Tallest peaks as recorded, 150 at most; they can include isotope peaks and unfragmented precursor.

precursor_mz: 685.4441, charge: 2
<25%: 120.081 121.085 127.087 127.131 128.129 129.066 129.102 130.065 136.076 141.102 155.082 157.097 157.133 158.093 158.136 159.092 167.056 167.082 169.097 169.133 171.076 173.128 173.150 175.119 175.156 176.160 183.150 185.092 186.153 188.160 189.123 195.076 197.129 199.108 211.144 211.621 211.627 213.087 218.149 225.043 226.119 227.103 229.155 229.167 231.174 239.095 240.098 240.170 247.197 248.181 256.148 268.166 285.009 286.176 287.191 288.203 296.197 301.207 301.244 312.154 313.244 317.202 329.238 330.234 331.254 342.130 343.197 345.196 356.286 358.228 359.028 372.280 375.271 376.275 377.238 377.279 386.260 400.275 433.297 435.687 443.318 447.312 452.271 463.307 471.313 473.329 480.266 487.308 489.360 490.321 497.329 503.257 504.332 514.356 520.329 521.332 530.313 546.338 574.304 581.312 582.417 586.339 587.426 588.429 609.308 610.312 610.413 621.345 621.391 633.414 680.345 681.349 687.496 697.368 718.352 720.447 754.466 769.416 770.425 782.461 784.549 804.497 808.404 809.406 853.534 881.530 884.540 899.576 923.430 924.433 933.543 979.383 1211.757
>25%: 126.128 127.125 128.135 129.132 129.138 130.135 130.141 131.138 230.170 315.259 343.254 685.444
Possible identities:
* (tmt)-QIDPVVLK(tmt), probability 0.99
Modified residues: a TMT 6/10/11-plex tag on the N-terminus and a TMT 6/10/11-plex tag on K8
Chemical formula: C58[13C]8H114N12[15N]2O16
Monoisotopic mass: 1368.8746 Da
Precursor error: -0.7 ppm
Intensity explained: 68%
Backbone bonds with an ion: 7 of 7
Protein match: COMM domain-containing protein 3 (Commd3, Q63829)
Location: 53-60
Peak assignments: 126.128 (reporter ion), 127.125 (reporter ion), 127.131 (reporter ion), 128.129 (reporter ion), 128.135 (reporter ion), 129.132 (reporter ion), 129.138 (reporter ion), 130.135 (reporter ion), 130.141 (reporter ion), 131.138 (reporter ion), 230.170 (intact tag), 231.174 (intact tag M+1), 296.197 (PVV internal), 312.154 (DPV internal), 330.234 (a(1)), 358.228 (b(1)), 376.275 (y(1)), 377.279 (y(1) M+1), 443.318 (a(2)), 471.313 (b(2)), 489.360 (y(2)), 586.339 (b(3)), 588.429 (y(3)), 685.444 (p^2+), 687.496 (y(4)), 754.466 (a(5)), 782.461 (b(5)), 784.549 (y(5)), 853.534 (a(6)), 881.530 (b(6)), 899.576 (y(6))

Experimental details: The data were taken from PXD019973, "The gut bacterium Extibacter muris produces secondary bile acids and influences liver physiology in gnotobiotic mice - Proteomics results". This one is from Mus musculus. Conditions of this sample: material: liver. Proteins were digested with trypsin. Instrument of acquisition: Q Exactive HF.